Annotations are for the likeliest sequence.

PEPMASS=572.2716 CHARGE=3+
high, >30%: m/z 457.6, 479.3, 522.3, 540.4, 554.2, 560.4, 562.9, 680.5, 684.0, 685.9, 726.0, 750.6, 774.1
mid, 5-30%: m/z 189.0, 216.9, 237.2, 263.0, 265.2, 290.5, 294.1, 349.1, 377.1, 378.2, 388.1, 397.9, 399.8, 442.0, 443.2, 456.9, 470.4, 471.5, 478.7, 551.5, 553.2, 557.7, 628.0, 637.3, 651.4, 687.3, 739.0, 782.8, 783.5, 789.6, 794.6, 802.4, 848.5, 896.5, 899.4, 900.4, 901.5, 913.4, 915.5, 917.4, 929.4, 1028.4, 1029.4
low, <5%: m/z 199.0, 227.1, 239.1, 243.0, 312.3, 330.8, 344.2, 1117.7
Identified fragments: 443.2 [y3]; 651.4 [y5]; 399.8 [y6^2+]; 913.4 [y7]; 457.6 [y7^2+]; 1028.4 [y8]; 739.0 [y12^2+]; 789.6 [y13^2+]; 239.1 [b2]; 540.4 [b5]; 687.3 [b6]; 344.2 [b6^2+]; 802.4 [b7]; 917.4 [b8]; 479.3 [b12^3+]; 782.8 [b13^2+]; 896.5 [y7-17]; 899.4 [b8-18]; 628.0 [b11-18^2+]; 774.1 [b13-18^2+]; 312.3 [a3]; 522.3 [b5-18 or b13^3+]; 1029.4 [y8 isotope]
Proposed peptide: HTTSIFDDFAHYEK[Label:2H(4)], 0.99
Modifications: a SILAC label on K14; Formula: C78H103[2H]4N19O25; Error: -0.4 ppm; Backbone bonds with an ion: 10 of 13; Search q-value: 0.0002; Measured neutral mass: 1713.793 Da

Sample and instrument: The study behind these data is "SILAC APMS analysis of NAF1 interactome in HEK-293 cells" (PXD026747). Organism(s): Homo sapiens. Sample conditions: strain: Flp-In T-REx 293; material: cells; time: 3 h induction. The sample was digested using trypsin. Acquisition instrument: LTQ Orbitrap Elite. Fragments were measured at unit resolution, so match them within 0.5 m/z.